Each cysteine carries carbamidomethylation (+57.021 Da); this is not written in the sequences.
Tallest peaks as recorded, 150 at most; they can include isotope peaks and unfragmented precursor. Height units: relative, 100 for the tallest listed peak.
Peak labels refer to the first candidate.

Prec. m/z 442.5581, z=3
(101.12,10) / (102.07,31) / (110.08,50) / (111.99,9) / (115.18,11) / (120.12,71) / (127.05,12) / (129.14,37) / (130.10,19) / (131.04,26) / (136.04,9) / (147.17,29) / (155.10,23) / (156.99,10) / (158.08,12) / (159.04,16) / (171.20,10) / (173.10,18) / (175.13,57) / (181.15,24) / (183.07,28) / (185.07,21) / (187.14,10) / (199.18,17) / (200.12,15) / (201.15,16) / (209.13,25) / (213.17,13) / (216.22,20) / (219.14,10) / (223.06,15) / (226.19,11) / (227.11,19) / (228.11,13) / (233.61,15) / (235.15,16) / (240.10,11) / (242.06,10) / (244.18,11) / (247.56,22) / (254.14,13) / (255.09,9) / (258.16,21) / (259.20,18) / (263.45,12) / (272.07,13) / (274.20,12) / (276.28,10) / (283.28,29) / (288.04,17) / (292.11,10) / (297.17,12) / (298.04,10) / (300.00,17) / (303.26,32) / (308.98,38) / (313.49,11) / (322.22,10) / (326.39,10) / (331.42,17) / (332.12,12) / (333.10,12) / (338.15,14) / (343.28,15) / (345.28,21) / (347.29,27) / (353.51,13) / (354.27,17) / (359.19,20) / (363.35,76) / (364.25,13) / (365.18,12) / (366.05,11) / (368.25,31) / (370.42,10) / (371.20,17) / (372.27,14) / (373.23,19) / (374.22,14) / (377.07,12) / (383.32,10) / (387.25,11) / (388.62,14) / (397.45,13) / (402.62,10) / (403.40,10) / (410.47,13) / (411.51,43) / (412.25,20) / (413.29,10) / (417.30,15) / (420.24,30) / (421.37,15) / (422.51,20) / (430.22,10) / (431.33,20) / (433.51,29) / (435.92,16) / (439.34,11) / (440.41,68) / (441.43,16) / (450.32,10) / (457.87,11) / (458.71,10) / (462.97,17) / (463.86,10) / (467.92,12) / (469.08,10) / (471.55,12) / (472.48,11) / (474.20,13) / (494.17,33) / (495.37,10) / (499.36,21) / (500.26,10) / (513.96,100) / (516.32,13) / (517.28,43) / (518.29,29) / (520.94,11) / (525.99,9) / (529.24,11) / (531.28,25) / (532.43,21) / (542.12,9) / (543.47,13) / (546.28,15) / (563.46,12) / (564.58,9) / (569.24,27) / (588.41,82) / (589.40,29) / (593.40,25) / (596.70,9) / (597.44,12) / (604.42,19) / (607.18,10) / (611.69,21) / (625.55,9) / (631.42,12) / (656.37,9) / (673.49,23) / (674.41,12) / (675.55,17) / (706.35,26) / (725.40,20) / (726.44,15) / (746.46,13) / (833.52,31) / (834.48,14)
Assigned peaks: 175.13 is y1; 359.19 is y3; 430.22 is y4; 531.28 is y5; 588.41 is y6; 725.40 is y7; 363.35 is y7++; 411.51 is y8++; 440.41 is y9++; 513.96 is y10++; 563.46 is y11++; 201.15 is b2; 102.07 is a1; 272.07 is y2 or a3; 110.08 is imm(H); 120.12 is imm(F); 589.40 is y6 13C
Best hit: EAVFGPHGTASPR (0.99)
Mass error: +0.1 ppm; Share of listed intensity explained: 25%; Measured neutral mass: 1324.652 Da; Order taken from the database: E1-A2, S11-P12

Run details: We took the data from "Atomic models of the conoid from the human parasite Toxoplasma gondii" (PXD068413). Organism: Toxoplasma gondii. Enzymatic digestion was performed using trypsin. For these measurements the instrument was Orbitrap Eclipse. MS2 resolution: low (0.5 m/z tolerance).